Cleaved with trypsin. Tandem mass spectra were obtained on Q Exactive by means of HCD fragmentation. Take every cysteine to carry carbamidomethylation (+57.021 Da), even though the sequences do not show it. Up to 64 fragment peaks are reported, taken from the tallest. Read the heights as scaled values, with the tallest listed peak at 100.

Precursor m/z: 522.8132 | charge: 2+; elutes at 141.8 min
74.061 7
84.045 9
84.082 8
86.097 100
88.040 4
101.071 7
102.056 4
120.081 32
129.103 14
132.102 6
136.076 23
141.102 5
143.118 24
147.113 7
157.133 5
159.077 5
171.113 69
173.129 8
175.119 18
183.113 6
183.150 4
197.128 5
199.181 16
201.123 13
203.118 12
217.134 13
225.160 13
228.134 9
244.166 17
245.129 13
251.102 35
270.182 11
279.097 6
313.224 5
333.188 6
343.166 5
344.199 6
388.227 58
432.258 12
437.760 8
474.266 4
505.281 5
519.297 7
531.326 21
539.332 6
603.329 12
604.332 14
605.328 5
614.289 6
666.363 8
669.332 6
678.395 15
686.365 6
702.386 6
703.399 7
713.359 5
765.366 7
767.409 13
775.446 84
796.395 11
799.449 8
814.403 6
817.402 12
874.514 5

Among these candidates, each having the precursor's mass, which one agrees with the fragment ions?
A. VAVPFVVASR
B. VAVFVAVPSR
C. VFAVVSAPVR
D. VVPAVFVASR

A, peptide VAVPFVVASR.

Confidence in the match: near certain
Peak annotations:
120.081 → imm F
143.118 → a2
159.077 → internal-AS
171.113 → b2
175.119 → y1
197.128 → internal-VP
217.134 → internal-PF-CO
245.129 → internal-PF
270.182 → b3
333.188 → y3
344.199 → internal-VPF
388.227 → y7²⁺
432.258 → y4
437.760 → y8²⁺
531.326 → y5
678.395 → y6
775.446 → y7
874.514 → y8